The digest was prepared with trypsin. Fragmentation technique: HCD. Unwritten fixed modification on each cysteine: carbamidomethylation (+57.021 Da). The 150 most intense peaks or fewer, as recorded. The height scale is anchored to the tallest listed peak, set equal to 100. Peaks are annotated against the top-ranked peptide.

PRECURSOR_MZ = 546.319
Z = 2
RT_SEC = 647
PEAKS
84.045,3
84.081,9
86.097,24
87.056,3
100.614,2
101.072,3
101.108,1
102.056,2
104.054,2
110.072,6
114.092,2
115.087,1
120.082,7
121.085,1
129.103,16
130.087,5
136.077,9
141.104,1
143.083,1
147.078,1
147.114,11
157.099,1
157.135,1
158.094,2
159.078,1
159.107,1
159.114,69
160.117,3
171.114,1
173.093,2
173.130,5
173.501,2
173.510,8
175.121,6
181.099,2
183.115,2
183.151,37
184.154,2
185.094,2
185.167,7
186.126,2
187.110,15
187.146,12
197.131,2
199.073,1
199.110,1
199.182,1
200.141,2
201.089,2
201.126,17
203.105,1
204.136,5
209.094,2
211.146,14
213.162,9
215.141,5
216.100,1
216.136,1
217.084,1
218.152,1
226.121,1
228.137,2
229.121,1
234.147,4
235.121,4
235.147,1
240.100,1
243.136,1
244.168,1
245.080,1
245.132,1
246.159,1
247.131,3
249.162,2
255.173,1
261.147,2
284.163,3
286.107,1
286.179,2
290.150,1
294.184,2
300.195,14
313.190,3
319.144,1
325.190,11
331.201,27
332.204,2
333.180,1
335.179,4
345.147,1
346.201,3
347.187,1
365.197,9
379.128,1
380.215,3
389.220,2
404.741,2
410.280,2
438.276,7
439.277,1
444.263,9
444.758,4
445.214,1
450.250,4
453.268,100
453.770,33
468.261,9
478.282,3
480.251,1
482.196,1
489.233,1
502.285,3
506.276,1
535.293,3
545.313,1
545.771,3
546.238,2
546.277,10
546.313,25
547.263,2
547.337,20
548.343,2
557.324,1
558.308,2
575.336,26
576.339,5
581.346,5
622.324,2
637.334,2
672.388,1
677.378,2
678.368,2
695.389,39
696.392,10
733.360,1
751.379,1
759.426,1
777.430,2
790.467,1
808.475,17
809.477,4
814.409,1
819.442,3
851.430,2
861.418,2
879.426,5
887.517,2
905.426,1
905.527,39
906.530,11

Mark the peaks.
| m/z | ion |
|---|---|
| 147.114 | y1 +K |
| 234.147 | y2 +S |
| 331.201 | y3 +P |
| 468.261 | y4 +H |
| 581.346 | y5 +L |
| 695.389 | y6 +N |
| 808.475 | y7 +I |
| 404.741 | y7^2 |
| 905.527 | y8 +P |
| 453.268 | y8^2 |
| 187.110 | b2 +SV |
| 284.163 | b3 +P |
| 129.103 | y1-H2O |
| 130.087 | y1-NH3 |
| 216.136 | y2-H2O |
| 313.190 | y3-H2O |
| 450.250 | y4-H2O |
| 677.378 | y6-H2O |
| 678.368 | y6-NH3 |
| 790.467 | y7-H2O |
| 887.517 | y8-H2O |
| 444.263 | y8-H2O^2 |
| 444.758 | y8-NH3^2 |
| 159.114 | a2 |
| 157.099 | internal PS-CO |
| 183.151 | internal PI-CO |
| 185.094 | internal PS |
| 197.131 | internal VP |
| 200.141 | internal IN-CO |
| 211.146 | internal PI |
| 228.137 | internal IN |
| 235.121 | internal HP |
| 325.190 | internal PIN |
| 365.197 | internal NLH |
| 438.276 | internal PINL |
| 478.282 | internal INLH |
| 575.336 | internal PINLH |
| 672.388 | internal PINLHP |
| 84.081 | immonium K-NH3 |
| 86.097 | immonium L/I |
| 87.056 | immonium N |
| 101.108 | immonium K |
| 110.072 | immonium H |
| 160.117 | a2+i |
| 184.154 | internal PI-CO+i |
| 332.204 | y3+i |
| 439.277 | internal PINL+i |
| 453.770 | y8^2+i |
| 576.339 | internal PINLH+i |
| 696.392 | y6+i |
| 809.477 | y7+i |
| 906.530 | y8+i |

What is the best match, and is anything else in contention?
1. SVPINLHPSK (99%)

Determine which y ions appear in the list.
y1, y2, y3, y4, y5, y6, y7 and y8.

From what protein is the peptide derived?
Large ribosomal subunit protein uL24A (RPL26A, P05743), residues 94 to 103 (not unique: other genes encoding it, 1).